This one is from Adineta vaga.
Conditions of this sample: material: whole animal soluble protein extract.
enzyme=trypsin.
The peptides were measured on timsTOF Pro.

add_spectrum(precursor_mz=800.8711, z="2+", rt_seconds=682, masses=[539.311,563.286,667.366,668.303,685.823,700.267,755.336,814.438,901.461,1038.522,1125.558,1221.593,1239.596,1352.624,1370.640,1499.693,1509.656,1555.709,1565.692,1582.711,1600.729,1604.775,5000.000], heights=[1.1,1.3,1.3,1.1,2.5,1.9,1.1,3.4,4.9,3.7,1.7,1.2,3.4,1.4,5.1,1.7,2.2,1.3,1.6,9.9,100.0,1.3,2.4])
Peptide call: NEMTSHSFQQHVR, very likely
Modifications: none
Theoretical neutral mass: 1599.7212 Da
Precursor error: +4.0 ppm
Explained intensity: 77%
Bond coverage: 6 of 12
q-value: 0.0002
Precursor neutral mass: 1599.728 Da
Residues the ladder does not order: N1-T4, Q10-R13
Assignments: y4 (539.311), y9^2 (563.286), y5 (667.366), b6 (700.267), y6 (814.438), y7 (901.461), y8 (1038.522), y9 (1125.558), precursor (1600.729)